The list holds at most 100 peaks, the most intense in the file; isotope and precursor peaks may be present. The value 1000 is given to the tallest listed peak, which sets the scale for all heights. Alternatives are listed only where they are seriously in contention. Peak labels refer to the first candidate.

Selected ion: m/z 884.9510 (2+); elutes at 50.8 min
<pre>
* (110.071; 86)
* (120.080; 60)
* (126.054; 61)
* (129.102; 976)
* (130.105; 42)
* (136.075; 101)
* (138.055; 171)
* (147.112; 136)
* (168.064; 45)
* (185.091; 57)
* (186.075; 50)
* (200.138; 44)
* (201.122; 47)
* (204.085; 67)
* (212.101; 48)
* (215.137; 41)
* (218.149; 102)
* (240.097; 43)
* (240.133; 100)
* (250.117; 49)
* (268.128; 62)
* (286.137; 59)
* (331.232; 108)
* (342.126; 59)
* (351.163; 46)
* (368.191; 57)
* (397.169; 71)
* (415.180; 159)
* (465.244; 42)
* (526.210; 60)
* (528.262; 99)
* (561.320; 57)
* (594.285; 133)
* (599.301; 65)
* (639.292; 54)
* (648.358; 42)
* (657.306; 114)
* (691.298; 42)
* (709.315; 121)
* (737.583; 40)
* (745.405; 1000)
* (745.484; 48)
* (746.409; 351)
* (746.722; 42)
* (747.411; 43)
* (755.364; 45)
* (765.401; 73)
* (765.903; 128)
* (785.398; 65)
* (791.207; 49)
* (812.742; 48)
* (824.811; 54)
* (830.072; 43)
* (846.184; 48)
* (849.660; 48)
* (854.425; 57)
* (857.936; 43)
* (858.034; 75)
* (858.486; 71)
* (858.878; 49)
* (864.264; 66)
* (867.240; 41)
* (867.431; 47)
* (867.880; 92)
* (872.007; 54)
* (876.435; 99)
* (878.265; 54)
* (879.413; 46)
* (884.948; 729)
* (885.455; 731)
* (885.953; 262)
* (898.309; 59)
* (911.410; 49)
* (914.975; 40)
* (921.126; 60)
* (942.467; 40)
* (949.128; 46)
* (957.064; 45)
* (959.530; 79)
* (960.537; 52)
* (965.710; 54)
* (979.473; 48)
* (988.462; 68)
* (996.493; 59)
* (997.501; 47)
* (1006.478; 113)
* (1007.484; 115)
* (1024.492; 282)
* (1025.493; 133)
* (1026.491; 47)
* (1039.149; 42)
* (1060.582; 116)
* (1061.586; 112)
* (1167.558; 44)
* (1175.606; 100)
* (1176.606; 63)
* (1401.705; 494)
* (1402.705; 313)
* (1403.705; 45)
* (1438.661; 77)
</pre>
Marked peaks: 745.405 [y_7]; 129.102 [y_1-H2O]; 885.455 [precursor++ iso1]; 884.948 [precursor++]; 1401.705 [y_13]; 746.409 [y_7 iso1]; 1402.705 [y_13 iso1]; 1024.492 [b_9]; 885.953 [precursor++ iso2]; 415.180 [int. PSTE]; 147.112 [y_1]; 594.285 [b_5]; 1025.493 [b_9 iso1]; 765.903 [y_14++ iso1]; 709.315 [b_6]; 1060.582 [y_10]; 1007.484 [b_9-H2O iso1]; 657.306 [int. PEDTTI]; 1006.478 [b_9-H2O]; 1061.586 [y_10 iso1]; 331.232 [y_3]; 218.149 [y_2]; 1175.606 [y_11]; 876.435 [precursor-NH3++]; 528.262 [int. PSTEL]; 959.530 [y_9]; 1438.661 [b_13]; 765.401 [y_14++]; 858.486 [y_8]; 599.301 [int. PSTELA]; 1176.606 [y_11 iso1]; 268.128 [int. PST-H2O]; 996.493 [a_9]; 342.126 [int. PED]; 286.137 [int. PST]; 368.191 [b_3]; 185.091 [int. PS]; 561.320 [y_5]; 960.537 [y_9 iso1]; 911.410 [b_8]; 212.101 [a_2]; 1026.491 [b_9 iso2]; 201.122 [y_2-NH3]; 997.501 [a_9 iso1]; 351.163 [b_3-NH3]; 1403.705 [y_13 iso2]; 200.138 [y_2-H2O]; 747.411 [y_7 iso2]; 240.097 [b_2]; 465.244 [b_4]; 691.298 [b_6-H2O]; 648.358 [y_6]; 130.105 [y_1-H2O iso1]; 215.137 [int. TI]
ID: (-17.03)-QQKPEDTTIPSTELAK
Posterior probability: 0.99
PTMs: cyclisation to pyroglutamate on the N-terminus
Formula: C76H125N19O29
Theoretical neutral mass: 1767.8891 Da
Mass error: -0.9 ppm
Bond coverage: 13 of 15
Source protein: 26S proteasome non-ATPase regulatory subunit 8 (PSMD8, P48556)
Organism: Homo sapiens
Residues whose order the peaks leave open: Q1-Q2, T12-E13

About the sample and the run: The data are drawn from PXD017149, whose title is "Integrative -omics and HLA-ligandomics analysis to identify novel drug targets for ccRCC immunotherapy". Sample organism: Homo sapiens. Experimental condition: material: tumor tissue; clinical group: clear cell renal cell carcinoma; extract: HLA class II peptides (Tü39 and L243 immunoprecipitation). Protease digestion: not performed. Instrument: LTQ Orbitrap, HCD.